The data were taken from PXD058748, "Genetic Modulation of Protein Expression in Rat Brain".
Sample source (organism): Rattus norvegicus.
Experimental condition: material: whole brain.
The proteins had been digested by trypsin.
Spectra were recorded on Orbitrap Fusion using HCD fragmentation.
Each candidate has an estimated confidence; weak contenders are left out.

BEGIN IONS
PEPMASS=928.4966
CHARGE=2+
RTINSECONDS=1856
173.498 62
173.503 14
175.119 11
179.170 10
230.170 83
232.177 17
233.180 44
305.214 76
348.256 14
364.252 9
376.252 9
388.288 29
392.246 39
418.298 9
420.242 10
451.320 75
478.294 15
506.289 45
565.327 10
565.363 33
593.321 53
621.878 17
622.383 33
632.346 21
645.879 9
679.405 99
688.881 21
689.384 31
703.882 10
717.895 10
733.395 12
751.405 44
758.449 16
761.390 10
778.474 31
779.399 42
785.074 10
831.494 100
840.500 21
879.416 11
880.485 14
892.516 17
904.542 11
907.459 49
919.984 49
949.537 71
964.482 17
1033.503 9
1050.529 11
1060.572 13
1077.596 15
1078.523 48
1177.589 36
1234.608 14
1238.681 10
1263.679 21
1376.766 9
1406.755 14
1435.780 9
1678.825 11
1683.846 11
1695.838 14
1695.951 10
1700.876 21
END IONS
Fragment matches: {"y1 +K[TMTpro]": 451.32, "y2 +N": 565.36, "y3 +G": 622.38, "y4 +G": 679.41, "y5 +V": 778.47, "y6 +N": 892.52, "y7 +G": 949.54, "y8 +Q": 1077.60, "y9 +W": 1263.68, "y9++": 632.35, "b1 +[TMTpro]-S": 392.25, "b2 +N": 506.29, "b3 +S": 593.32, "b4 +W": 779.40, "b5 +Q": 907.46, "b6 +G": 964.48, "b7 +N": 1078.52, "b8 +V": 1177.59, "b9 +G": 1234.61, "y8-NH3": 1060.57, "b4-H2O": 761.39, "a1": 364.25, "a2": 478.29, "a3": 565.33, "a4": 751.41, "a7": 1050.53, "prec-NH3++": 919.98, "tag ion": 305.21}
Candidates:
1. [TMTpro]-SNSWQGNVGGNK[TMTpro] | 99%
Formula: C67[13C]14H128N20[15N]4O25
Monoisotopic mass: 1854.9834 Da
Error: -2.5 ppm
Intensity explained: 58%
Bonds covered: 11 of 11
Neutral mass: 1854.979 Da
Order not fixed by the main ion series: none